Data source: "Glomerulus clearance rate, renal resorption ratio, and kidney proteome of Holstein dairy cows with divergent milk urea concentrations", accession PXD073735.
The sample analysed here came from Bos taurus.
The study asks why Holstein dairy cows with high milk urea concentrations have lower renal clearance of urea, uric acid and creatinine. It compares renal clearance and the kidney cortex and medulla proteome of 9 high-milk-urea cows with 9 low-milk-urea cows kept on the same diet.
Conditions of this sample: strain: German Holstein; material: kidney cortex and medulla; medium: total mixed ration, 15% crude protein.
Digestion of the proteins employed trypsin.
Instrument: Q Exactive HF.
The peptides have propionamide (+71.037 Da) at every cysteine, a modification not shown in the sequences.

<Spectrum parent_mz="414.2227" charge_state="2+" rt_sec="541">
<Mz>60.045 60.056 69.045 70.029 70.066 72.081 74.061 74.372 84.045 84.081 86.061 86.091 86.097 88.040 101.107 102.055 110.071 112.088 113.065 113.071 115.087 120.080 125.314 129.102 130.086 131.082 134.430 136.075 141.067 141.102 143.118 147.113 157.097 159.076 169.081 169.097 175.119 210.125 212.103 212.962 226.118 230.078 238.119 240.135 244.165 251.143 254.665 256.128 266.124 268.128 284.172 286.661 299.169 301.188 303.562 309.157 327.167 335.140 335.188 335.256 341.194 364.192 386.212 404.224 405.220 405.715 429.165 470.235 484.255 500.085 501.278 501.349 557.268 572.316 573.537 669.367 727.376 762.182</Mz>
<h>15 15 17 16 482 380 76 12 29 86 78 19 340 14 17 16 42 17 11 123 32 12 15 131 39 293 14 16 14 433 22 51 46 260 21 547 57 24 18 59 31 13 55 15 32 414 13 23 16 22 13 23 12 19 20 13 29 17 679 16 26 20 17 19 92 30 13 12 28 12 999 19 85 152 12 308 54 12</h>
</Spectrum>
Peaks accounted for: {"y1 +R": 175.119, "y3 +QT": 404.224, "y4 +P": 501.278, "y4^2": 251.143, "y5 +A": 572.316, "y5^2": 286.661, "y6 +P": 669.367, "y6^2": 335.188, "b2 +GT": 159.076, "b3 +P": 256.128, "b4 +A": 327.167, "y3-H2O": 386.212, "y4-NH3": 484.255, "b2-H2O": 141.067, "b3-H2O": 238.119, "b4-H2O": 309.157, "a2": 131.082, "a4": 299.169, "precursor-H2O^2": 405.220, "int PA-CO": 141.102, "int PA": 169.097, "int PQ": 226.118, "immonium P": 70.066, "immonium T": 74.061, "immonium Q-NH3": 84.045, "immonium R-NH3": 112.088}
Call: GTPAPQTR
Reliability: 98%
PTMs: none
Chemical formula: C34H58N12O12
Calculated monoisotopic mass: 826.4297 Da
Precursor error: +1.4 ppm
Backbone bonds with an ion: 5 of 7
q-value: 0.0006
Protein: Protein FAM234A (FAM234A, Q2HJE5)
Protein positions: 35-42
Residues whose order the peaks leave open: G1-T2, Q6-T7